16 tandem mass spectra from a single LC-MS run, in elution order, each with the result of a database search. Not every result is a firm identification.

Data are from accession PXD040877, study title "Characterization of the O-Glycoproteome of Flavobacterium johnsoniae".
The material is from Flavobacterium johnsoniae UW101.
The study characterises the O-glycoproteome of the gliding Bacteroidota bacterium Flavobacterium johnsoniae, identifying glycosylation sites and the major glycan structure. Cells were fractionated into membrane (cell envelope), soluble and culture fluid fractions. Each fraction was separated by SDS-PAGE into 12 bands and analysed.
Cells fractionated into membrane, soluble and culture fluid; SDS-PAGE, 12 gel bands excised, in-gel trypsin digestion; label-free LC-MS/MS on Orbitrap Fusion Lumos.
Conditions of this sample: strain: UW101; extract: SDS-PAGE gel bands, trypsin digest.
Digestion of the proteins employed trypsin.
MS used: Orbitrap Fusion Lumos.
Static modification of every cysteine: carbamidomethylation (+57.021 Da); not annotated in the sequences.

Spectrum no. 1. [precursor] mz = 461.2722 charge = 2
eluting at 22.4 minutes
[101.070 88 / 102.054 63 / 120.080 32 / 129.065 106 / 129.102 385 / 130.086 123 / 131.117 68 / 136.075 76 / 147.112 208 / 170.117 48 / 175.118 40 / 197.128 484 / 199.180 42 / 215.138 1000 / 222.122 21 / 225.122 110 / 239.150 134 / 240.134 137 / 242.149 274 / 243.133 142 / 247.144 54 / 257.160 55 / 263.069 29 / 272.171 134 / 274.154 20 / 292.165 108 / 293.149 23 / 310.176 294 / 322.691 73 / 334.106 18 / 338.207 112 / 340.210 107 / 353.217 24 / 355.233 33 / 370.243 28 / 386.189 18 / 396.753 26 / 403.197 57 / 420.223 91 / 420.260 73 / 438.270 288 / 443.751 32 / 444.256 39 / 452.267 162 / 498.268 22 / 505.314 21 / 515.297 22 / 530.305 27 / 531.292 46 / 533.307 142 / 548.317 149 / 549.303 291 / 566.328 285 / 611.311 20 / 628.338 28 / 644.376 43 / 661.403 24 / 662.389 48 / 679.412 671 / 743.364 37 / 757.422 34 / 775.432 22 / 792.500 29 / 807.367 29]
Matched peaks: 147.11: y1, 310.18: y2, 438.27: y3, 566.33: y4, 679.41: y5, 340.21: y5++, 792.50: y6, 396.75: y6++, 243.13: b2, 775.43: b6, 129.10: y1-H2O, 130.09: y1-NH3, 292.17: y2-H2O, 293.15: y2-NH3, 420.26: y3-H2O, 548.32: y4-H2O, 549.30: y4-NH3, 662.39: y5-NH3, 225.12: b2-H2O, 338.21: b3-H2O, 757.42: b6-H2O, 102.05: a1, 215.14: a2, 452.27: parent-H2O++, 242.15: internal LQ, 257.16: internal QK, 355.23: internal ILQ, 370.24: internal LQK, 420.22: internal QKY, 533.31: internal LQKY, 101.07: Imm-Q, 136.08: Imm-Y
Assignment: EILQKYK
Confidence in the match: almost certain, 98%
Alternative assignments: none close

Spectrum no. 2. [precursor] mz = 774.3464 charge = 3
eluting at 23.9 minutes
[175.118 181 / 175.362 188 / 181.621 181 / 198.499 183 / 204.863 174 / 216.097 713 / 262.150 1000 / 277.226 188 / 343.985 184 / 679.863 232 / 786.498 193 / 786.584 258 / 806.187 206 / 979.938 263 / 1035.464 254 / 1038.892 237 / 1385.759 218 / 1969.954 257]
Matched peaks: none
Assignment: not identified

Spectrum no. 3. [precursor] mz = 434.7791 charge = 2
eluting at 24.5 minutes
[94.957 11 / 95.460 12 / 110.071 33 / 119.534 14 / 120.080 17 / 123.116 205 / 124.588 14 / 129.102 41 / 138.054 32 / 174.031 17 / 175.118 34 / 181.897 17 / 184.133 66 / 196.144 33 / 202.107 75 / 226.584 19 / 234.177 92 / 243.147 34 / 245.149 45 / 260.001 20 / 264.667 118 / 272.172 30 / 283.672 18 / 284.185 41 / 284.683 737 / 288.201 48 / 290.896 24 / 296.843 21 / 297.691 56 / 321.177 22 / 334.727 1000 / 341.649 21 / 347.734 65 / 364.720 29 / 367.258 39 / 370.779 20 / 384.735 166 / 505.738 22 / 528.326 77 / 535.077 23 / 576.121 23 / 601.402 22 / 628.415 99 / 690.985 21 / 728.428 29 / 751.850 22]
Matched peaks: none
Assignment: no reliable match

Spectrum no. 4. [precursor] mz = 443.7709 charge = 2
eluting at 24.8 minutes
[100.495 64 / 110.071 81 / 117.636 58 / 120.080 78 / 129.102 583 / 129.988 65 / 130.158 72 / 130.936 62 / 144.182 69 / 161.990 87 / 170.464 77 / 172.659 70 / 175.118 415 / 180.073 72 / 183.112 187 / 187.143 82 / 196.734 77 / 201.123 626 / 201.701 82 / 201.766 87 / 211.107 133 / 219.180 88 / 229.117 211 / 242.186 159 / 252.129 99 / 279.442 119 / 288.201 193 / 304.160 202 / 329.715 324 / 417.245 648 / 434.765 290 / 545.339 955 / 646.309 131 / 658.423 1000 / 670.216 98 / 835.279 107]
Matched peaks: 175.12: y1, 304.16: y2, 417.25: y3, 545.34: y4, 658.42: y5, 329.72: y5++, 229.12: b2, 211.11: b2-H2O, 201.12: a2, 434.77: parent-H2O++, 242.19: internal IK
Assignment: EVIKLER
Confidence in the match: highly likely, 95%
Alternative assignments: none close

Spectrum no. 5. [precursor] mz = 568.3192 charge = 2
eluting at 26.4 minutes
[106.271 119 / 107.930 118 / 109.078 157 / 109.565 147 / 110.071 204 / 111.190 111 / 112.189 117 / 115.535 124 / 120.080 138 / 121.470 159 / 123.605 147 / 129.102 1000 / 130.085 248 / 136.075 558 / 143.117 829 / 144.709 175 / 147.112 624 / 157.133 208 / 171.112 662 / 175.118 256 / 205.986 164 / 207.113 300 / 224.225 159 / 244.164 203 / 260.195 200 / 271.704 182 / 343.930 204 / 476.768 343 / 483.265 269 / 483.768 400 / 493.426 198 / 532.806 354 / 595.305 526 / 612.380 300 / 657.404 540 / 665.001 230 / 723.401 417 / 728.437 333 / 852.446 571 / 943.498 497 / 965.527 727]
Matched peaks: 147.11: y1, 595.31: y5, 723.40: y6, 852.45: y7, 965.53: y8, 483.27: y8++, 532.81: y9++, 171.11: b2, 129.10: y1-H2O, 130.09: y1-NH3, 143.12: a2, 136.08: Imm-Y
Assignment: AVIEKYSPTK
Confidence in the match: highly likely, 95%
Alternative assignments: none close

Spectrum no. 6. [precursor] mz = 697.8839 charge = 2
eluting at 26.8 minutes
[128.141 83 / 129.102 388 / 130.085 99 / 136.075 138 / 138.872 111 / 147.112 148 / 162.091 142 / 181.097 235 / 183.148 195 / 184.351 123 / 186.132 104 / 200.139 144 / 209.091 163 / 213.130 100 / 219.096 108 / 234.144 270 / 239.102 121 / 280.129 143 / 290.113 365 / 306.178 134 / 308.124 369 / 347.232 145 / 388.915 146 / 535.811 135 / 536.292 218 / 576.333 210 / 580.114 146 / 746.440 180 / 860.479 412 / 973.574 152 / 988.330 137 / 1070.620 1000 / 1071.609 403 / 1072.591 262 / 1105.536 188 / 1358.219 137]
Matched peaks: none
Assignment: unidentified

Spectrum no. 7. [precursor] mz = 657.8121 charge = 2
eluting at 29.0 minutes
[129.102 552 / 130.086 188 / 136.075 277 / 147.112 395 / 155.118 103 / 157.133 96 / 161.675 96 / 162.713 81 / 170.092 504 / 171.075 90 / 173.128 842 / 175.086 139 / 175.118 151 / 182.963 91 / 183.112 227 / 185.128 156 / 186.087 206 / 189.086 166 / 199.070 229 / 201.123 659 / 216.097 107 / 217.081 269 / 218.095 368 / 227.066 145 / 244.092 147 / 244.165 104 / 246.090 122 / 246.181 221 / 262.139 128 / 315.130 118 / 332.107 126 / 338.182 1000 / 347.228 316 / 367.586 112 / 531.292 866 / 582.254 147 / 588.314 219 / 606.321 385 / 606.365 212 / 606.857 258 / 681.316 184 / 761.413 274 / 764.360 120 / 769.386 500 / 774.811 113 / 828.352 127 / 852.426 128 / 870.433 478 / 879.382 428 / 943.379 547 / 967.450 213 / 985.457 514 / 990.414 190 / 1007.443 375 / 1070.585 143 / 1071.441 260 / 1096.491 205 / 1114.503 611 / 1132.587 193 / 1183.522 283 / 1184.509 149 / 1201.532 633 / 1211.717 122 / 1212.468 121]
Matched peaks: none
Assignment: unknown
Part of the spectrum fits: NMQDM[Oxidation]VEDYR, 2+, precursor 658.76. Ions: 175.12: y1, 246.09: b2, 338.18: y2, 582.25: y4, 681.32: y5, 828.35: y6, 943.38: y7, 1071.44: y8

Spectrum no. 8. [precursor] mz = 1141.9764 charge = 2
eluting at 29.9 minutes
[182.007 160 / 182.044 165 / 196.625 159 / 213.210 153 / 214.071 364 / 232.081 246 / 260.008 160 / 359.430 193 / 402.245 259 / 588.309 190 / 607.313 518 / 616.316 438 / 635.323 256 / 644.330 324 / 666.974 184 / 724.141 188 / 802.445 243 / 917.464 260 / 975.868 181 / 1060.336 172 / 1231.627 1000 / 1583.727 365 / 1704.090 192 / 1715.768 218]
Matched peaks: none
Assignment: none found

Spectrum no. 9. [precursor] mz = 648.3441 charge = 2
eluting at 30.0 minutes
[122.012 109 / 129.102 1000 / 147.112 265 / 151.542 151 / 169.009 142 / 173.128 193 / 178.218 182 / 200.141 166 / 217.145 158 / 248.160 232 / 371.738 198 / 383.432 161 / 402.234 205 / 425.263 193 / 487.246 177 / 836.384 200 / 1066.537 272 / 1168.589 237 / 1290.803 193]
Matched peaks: 147.11: y1, 248.16: y2, 1066.54: y10, 836.38: b8, 129.10: y1-H2O
Assignment: KTAGTDFDVLTK
Confidence in the match: highly likely, 90%
Alternative assignments: none close

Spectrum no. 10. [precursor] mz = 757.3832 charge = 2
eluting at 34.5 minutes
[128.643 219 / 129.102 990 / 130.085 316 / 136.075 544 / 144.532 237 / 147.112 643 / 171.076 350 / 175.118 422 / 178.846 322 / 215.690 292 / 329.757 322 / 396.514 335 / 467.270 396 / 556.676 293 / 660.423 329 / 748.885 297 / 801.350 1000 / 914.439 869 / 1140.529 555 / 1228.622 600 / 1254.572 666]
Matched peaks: 147.11: y1, 801.35: b6, 914.44: b7, 1140.53: b9, 1254.57: b10, 129.10: y1-H2O, 130.09: y1-NH3
Assignment: WLDRDDIPENIK
Confidence in the match: highly likely, 90%
Alternative assignments: none close

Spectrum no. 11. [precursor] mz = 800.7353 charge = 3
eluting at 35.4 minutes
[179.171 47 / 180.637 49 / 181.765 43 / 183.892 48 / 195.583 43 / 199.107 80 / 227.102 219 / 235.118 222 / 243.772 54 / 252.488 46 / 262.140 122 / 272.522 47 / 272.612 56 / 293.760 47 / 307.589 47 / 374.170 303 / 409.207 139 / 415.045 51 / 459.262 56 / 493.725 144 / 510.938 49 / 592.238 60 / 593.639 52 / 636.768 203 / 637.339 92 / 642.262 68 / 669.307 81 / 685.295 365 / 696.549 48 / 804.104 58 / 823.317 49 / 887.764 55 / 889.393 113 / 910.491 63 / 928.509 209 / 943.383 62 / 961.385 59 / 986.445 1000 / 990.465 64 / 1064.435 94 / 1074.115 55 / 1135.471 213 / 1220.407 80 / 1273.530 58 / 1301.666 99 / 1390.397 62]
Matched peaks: 669.31: y5, 889.39: y7, 986.45: y8, 493.73: y8++, 928.51: b8, 1301.67: b11, 910.49: b8-H2O, 374.17: internal PEF
Assignment: IDKKNETVPEFIPGYYEETK
Confidence in the match: highly likely, 90%
Alternative assignments: none close

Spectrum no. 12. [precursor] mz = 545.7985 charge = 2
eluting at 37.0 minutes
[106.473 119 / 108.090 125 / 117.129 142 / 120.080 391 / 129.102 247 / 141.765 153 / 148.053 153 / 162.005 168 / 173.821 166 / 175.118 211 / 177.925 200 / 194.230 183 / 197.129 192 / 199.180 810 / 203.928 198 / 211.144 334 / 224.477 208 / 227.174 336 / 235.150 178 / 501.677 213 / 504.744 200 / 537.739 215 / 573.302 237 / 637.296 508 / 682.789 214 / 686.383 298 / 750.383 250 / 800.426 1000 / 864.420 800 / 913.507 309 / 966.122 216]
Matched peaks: 175.12: y1, 637.30: y5, 750.38: y6, 864.42: y7, 227.17: b2, 686.38: y6-CH4SO, 800.43: y7-CH4SO, 913.51: y8-CH4SO, 199.18: a2
Assignment: ILNLSDM[Oxidation]LR
Confidence in the match: highly likely, 85%
Alternative assignments: none close

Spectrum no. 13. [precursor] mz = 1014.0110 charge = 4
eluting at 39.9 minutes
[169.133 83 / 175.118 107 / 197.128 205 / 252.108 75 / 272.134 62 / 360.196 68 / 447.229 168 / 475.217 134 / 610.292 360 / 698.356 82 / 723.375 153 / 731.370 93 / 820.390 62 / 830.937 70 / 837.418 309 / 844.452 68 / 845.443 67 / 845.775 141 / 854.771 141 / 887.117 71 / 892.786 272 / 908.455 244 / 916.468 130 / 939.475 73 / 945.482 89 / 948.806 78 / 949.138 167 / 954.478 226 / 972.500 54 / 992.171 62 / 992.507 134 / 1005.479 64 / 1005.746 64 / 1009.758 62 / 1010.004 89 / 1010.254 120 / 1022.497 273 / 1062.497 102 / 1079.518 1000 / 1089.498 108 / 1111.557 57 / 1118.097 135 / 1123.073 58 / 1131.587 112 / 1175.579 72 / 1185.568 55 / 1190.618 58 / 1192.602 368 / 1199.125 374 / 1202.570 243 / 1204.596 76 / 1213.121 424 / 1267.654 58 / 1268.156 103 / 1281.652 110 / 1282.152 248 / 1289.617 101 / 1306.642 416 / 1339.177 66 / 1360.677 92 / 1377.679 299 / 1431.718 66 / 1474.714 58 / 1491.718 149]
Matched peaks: none
Assignment: not identified

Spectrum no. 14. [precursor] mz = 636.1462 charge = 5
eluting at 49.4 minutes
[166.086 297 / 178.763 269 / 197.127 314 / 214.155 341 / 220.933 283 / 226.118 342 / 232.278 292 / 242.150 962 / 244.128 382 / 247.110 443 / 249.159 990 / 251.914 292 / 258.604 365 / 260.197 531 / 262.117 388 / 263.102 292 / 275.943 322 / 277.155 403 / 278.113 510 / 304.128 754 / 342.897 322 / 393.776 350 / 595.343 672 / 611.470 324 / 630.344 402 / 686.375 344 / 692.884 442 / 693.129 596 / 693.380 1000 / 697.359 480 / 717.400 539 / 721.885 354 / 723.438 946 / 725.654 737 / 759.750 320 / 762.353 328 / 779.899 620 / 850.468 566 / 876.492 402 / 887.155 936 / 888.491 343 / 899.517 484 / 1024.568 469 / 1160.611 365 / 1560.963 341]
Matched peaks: none
Assignment: unassigned

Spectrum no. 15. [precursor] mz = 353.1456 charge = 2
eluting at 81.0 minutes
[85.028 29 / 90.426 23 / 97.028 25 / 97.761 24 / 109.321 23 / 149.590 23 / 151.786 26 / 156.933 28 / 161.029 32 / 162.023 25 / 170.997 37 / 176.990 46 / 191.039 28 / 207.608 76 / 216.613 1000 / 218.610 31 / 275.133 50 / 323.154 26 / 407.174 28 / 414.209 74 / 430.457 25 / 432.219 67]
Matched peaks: none
Assignment: unassigned

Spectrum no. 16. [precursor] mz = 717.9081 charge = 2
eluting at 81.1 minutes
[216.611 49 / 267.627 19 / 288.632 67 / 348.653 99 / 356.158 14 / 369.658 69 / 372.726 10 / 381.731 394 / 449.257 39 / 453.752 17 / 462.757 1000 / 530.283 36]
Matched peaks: none
Assignment: unidentified